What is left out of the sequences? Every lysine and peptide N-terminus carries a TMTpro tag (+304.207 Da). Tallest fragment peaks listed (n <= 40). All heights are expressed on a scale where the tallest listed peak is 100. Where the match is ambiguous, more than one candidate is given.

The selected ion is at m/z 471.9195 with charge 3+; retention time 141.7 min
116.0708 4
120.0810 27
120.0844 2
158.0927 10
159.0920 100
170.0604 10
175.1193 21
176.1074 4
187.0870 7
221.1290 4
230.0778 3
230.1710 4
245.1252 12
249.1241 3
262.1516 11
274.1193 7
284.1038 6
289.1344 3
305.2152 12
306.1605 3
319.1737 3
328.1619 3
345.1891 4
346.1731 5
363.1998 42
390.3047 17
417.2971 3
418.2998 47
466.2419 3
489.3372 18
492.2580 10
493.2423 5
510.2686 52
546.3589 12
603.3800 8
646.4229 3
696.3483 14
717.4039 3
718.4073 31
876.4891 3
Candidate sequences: {"LAGGDWFTSR": "very high, 99%"}
Modified residues: only the fixed ones
Monoisotopic mass: 1412.7373 Da
Bonds covered: 9 of 9
Observed mass: 1412.737 Da
Stretches of unproven order: none
Annotation: 175.1193: y1; 262.1516: y2; 363.1998: y3; 510.2686: y4; 696.3483: y5; 418.2998: b1; 489.3372: b2; 546.3589: b3; 603.3800: b4; 718.4073: b5; 158.0927: y1-NH3; 245.1252: y2-NH3; 345.1891: y3-H2O; 346.1731: y3-NH3; 492.2580: y4-H2O; 493.2423: y4-NH3; 390.3047: a1; 466.2419: precursor-NH3^3; 221.1290: internal FT-CO; 230.0778: internal GGD; 249.1241: internal FT; 120.0810: Imm-F; 159.0920: Imm-W; 305.2152: whole tag

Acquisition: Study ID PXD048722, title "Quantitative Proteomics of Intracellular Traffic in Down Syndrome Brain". The sample material stems from Mus musculus. The sample: strain: Ts65Dn x B6C3F1 offspring; material: cerebral cortex synaptic fraction; extract: Triton-insoluble synaptic fraction. Enzyme: trypsin. Which instrument? Orbitrap Fusion.